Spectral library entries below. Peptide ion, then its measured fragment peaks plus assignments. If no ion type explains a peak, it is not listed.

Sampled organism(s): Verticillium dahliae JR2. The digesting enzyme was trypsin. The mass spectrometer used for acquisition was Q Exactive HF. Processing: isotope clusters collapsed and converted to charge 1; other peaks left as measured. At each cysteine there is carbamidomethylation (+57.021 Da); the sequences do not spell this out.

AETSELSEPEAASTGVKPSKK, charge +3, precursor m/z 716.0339
```text
(161.092,0.021) internal TS-CO
(171.077,0.066) internal TS-H2O
(173.092,0.172) a2
(189.087,0.051) internal TS
(199.072,0.037) internal SE-H2O
(199.108,0.032) internal EP-CO
(201.087,0.225) b2
(213.087,0.037) internal ET-H2O
(217.082,0.095) internal SE
(227.103,0.057) internal EP
(231.098,0.013) internal ET
(275.208,0.014) y2
(284.124,0.029) b3-H2O
(298.140,0.073) internal PEA
(300.119,0.088) internal ETS-H2O
(302.135,0.064) b3
(312.154,0.047) internal SEL-H2O
(318.130,0.066) internal ETS
(330.166,0.041) internal SEL
(369.180,0.040) internal PEAA
(371.157,0.043) b4-H2O
(389.167,0.025) b4
(441.284,0.022) y4-H2O
(459.293,0.189) y4
(466.283,0.014) y9 2+
(500.197,0.048) b5-H2O
(518.211,0.020) b5
(587.389,0.063) y5
(613.281,0.025) b6-H2O
(631.293,0.015) b6
(686.462,0.014) y6
(743.480,0.065) y7
(829.359,0.012) b8-H2O
(931.559,0.121) y9
(973.516,0.049) y19 2+
(1002.596,0.098) y10
(1073.628,0.081) y11
(1281.710,0.055) y13-H2O
(1299.728,1.000) y13
(1410.759,0.118) y14-H2O
(1497.792,0.018) y15-H2O
(1515.803,0.332) y15
(1610.870,0.031) y16-H2O
(1628.888,0.293) y16
(1739.915,0.045) y17-H2O
(1757.931,0.101) y17
(1844.961,0.130) y18
```
Confidence: 99%

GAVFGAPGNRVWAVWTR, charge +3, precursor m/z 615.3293
```text
(129.066,0.019) b2
(141.102,0.018) internal AP-CO
(143.118,0.020) internal AV-CO
(155.080,0.014) internal PG
(159.092,0.132) imm. W
(169.097,0.013) internal AP
(171.112,0.012) internal AV
(175.119,0.132) y1
(177.102,0.084) internal FG-CO
(205.098,0.134) internal FG
(219.150,0.081) internal VF-CO
(228.134,0.206) b3
(247.144,0.014) internal VF
(259.140,0.042) y2-NH3
(304.166,0.047) internal VFG
(347.208,0.036) a4
(375.203,0.014) b4
(445.216,0.014) y3-NH3
(462.245,0.041) y3
(561.314,0.018) y4
(622.835,0.012) y10 2+
(632.347,0.040) y5
(818.426,0.060) y6
(917.499,0.030) y7
(1324.689,0.132) y11-NH3
(1341.718,0.757) y11
(1412.765,0.137) y12
(1469.776,1.000) y13
(1616.844,0.923) y14
(1715.908,0.034) y15
```
Confidence: 99%

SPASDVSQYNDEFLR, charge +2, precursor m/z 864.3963
```text
(136.076,0.047) imm. Y
(141.102,0.053) internal PA-CO
(157.097,0.245) a2
(169.098,0.092) internal PA
(175.120,0.123) y1
(185.093,0.303) b2
(187.108,0.026) internal VS
(216.098,0.017) internal SQ
(238.119,0.090) b3-H2O
(256.129,0.301) b3
(274.104,0.020) internal ASD
(288.203,0.046) y2
(315.166,0.018) a4
(325.151,0.069) b4-H2O
(343.161,0.107) b4
(371.157,0.165) internal PASD
(435.274,0.080) y3
(440.177,0.140) b5-H2O
(458.188,0.275) b5
(470.224,0.056) internal PASDV
(529.264,0.113) a6
(539.247,0.076) b6-H2O
(557.258,0.121) b6
(564.315,0.148) y4
(626.284,0.020) b7-H2O
(644.297,0.012) b7
(679.338,0.055) y5
(772.346,0.016) b8
(793.389,0.138) y6
(812.377,0.015) y14-NH3 2+
(820.877,0.054) y14 2+
(855.386,0.017) precursor-H2O 2+
(956.451,0.307) y7
(1067.473,0.051) y8-NH3
(1084.502,0.219) y8
(1153.542,0.014) y9-H2O
(1154.516,0.018) y9-NH3
(1171.538,1.000) y9
(1270.605,0.303) y10
(1385.634,0.224) y11
(1454.651,0.031) y12-H2O
(1472.672,0.355) y12
(1543.702,0.222) y13
```
Confidence: 99%

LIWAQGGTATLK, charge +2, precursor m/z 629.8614
```text
(101.071,0.119) imm. Q
(129.103,0.212) y1-H2O
(130.086,0.076) y1-NH3
(147.113,0.239) y1
(155.081,0.027) internal TA-H2O
(159.077,0.047) internal GT
(159.092,1.000) imm. W
(173.092,0.021) internal TA
(186.088,0.023) internal QG
(199.181,0.973) a2
(227.176,0.308) b2
(230.129,0.204) internal WA-CO
(258.125,0.177) internal WA
(260.197,0.044) y2
(287.134,0.027) internal GGTA
(300.172,0.040) internal IW
(361.244,0.077) y3
(379.212,0.033) y8-H2O 2+
(386.183,0.074) internal WAQ
(413.253,0.147) b3
(432.282,0.044) y4
(484.291,0.098) b4
(533.333,0.029) y5
(590.346,0.076) y6
(647.373,0.516) y7
(757.416,0.043) y8-H2O
(758.406,0.276) y8-NH3
(775.434,0.302) y8
(846.470,0.662) y9
(1014.535,0.049) y10-H2O
(1015.519,0.228) y10-NH3
(1032.544,0.696) y10
```
Confidence: 99%